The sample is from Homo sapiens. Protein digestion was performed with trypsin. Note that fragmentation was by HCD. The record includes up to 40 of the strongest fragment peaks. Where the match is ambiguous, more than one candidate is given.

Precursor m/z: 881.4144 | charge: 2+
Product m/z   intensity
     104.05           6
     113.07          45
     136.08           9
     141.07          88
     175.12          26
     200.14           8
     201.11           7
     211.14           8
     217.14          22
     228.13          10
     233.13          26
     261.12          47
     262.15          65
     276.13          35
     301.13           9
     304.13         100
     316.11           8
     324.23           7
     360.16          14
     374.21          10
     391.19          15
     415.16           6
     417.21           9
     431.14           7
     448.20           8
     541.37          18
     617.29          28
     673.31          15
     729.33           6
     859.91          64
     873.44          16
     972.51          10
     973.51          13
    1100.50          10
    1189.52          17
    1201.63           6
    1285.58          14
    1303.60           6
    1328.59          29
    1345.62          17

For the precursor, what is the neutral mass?
It comes to 1760.814 Da, via (m/z − 1.00728) × 2.

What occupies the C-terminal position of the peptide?
Arginine [R].

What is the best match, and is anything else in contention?
#1 (carb)-PYLPMGEASRPEESR, 0.99

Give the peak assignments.
304.13 [b2], 141.07 [b1], 262.15 [y2], 113.07 [a1], 276.13 [a2], 1328.59 [y12-17], 617.29 [y5], 175.12 [y1], 1345.62 [y12], 673.31 [y12^2+], 391.19 [y3], 374.21 [int YLP], 1100.50 [y10-17], 417.21 [b3], 136.08 [imm(Y)], 211.14 [int LP], 415.16 [int PMGE], 104.05 [imm(M)]

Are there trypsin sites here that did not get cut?
There are none.

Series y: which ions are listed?
y1, y2, y3, y5 and y12.

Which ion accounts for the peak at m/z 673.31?
The peak at m/z 673.31 is y12^2+: the last 12 residues (PMGEASRPEESR), charge 2+.

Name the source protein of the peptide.
ARF GTPase-activating protein GIT2 (GIT2, Q14161), residues 524 to 538.